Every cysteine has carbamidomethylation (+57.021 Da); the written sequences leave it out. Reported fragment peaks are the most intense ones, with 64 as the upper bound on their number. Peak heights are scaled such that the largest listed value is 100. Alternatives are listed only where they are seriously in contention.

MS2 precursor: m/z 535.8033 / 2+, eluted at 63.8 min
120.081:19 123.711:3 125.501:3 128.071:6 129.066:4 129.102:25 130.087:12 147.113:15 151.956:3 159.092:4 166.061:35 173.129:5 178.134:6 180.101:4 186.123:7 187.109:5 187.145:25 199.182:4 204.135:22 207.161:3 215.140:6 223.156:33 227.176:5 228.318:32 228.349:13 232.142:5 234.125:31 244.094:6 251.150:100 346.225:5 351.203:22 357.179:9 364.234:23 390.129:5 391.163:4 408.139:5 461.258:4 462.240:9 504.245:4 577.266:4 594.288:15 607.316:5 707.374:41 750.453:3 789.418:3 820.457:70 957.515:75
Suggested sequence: LHLLDQFGK (prob. 0.99)
PTMs: none
Intensity explained: 71%
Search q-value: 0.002
Source protein: Lipoprotein (NCTC10529_01511, A0AAX2J5E4)
Protein positions: 346-354
Observed mass: 1069.592 Da
Residues whose order the peaks leave open: D5-Q6
Peaks accounted for: b2 = 251.15, y8 = 957.52, y7 = 820.46, y6 = 707.37, a2 = 223.16, y1-18 = 129.10, b3 = 364.23, y3 = 351.20, y2 = 204.14, Imm-F = 120.08, y1 = 147.11, y5 = 594.29, y1-17 = 130.09, y4-17 = 462.24, LDQ internal = 357.18, y2-18 = 186.12, DQ internal = 244.09, LL internal = 227.18, y2-17 = 187.11, b3-18 = 346.23, LDQF internal = 504.25, DQF internal = 391.16, y5-17 = 577.27, LL-28 internal = 199.18

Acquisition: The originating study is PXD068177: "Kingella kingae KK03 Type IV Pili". The analysed material came from Kingella kingae PYKK081. The proteins had been digested by trypsin. Instrument = Orbitrap Exploris 480.